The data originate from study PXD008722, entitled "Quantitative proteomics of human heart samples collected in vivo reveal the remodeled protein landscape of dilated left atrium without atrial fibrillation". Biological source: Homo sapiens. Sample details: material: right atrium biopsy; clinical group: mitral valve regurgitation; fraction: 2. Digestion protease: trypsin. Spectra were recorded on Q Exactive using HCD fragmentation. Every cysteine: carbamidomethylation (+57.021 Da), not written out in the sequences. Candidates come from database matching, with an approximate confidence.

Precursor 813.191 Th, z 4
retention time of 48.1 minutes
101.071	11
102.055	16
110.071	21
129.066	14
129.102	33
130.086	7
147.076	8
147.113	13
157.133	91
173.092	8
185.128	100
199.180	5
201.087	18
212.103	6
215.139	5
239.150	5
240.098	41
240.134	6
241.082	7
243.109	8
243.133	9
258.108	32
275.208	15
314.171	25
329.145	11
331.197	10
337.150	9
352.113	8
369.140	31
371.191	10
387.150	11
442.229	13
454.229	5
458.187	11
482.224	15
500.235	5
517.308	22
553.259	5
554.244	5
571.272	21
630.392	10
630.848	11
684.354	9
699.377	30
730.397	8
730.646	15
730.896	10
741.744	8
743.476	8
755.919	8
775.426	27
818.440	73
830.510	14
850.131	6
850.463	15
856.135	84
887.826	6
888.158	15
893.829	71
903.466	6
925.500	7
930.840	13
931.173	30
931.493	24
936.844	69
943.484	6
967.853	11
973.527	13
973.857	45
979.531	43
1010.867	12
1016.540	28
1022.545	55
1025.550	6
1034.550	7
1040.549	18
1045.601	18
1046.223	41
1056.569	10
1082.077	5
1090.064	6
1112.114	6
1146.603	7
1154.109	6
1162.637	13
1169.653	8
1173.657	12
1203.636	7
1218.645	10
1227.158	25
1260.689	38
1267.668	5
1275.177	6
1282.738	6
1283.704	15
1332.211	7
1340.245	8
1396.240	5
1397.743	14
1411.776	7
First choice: LAEQELIETSERVQLLHSQNTSLINQKK
Probability correct: 99%
Also possible: none
Backbone bonds with an ion: 20 of 27
Annotated peaks:
101.071  immonium Q
102.055  immonium E
110.071  immonium H
129.102  y1-H2O
130.086  y1-NH3
147.113  y1
157.133  a2
173.092  AE-CO internal
185.128  b2
201.087  AE internal
215.139  EL-CO internal
240.098  EQ-H2O internal
243.109  QN internal
243.133  EL internal
258.108  EQ internal
275.208  y2
314.171  b3
329.145  AEQ internal
369.140  EQE-H2O internal
371.191  QEL internal
387.150  EQE internal
442.229  b4
458.187  AEQE internal
500.235  EQEL internal
517.308  y4
553.259  b5-H2O
554.244  b5-NH3
571.272  b5
630.392  y5
630.848  y11 2+
684.354  b6
699.377  y12 2+
741.744  y19 3+
743.476  y6
755.919  y13 2+
775.426  y20 3+
818.440  y21 3+
830.510  y7
856.135  y22 3+
893.829  y23 3+
936.844  y24 3+
979.531  y25 3+
1022.545  y26 3+
1045.601  y9
1046.223  y27 3+
1112.114  y19 2+
1162.637  y20 2+
1173.657  y10
1218.645  y21-NH3 2+
1227.158  y21 2+
1260.689  y11
1275.177  y22-NH3 2+
1283.704  y22 2+
1340.245  y23 2+
1396.240  y24-NH3 2+
1397.743  y12